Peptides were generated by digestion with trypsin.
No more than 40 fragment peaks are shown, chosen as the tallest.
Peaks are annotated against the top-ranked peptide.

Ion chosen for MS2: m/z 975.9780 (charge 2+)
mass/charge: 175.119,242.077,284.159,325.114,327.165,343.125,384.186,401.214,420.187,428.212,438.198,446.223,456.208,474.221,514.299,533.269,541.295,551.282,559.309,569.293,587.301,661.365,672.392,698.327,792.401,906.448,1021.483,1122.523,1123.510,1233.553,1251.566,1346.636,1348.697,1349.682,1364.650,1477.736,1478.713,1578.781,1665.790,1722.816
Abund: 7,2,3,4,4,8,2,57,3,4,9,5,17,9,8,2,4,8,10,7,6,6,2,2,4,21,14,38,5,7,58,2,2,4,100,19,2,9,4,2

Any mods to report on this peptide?
Yes. The peptide carries the following: deamidation on N2.

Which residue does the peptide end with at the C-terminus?
Arginine, i.e. R.

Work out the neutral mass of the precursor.
Multiplying (m/z − 1.00728) by 2 gives a neutral mass of 1949.941 Da.

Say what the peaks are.
ion	m/z
y1+	175.119
y3-NH3+	384.186
y3+	401.214
a5+	446.223
b5-H2O+	456.208
b5+	474.221
y4+	514.299
a6+	559.309
b6-H2O+	569.293
b6+	587.301
y5+	661.365
y6+	792.401
y7+	906.448
y8+	1021.483
y9+	1122.523
y10-H2O+	1233.553
y10+	1251.566
y11-H2O+	1346.636
y11+	1364.650
y12+	1477.736
y13+	1578.781

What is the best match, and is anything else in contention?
{"LN[Deamidated]GSTILETDNMFIPER": 0.98}

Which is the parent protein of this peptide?
Beta-mannosidase B (SMACR_01576, A0A8S8ZWR7), residues 97 to 113.

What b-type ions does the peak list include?
b5 and b6.

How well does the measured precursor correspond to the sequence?
The calculated m/z comes out at 975.9775, for an error of +0.5 ppm.

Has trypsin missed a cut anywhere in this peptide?
Count: 0.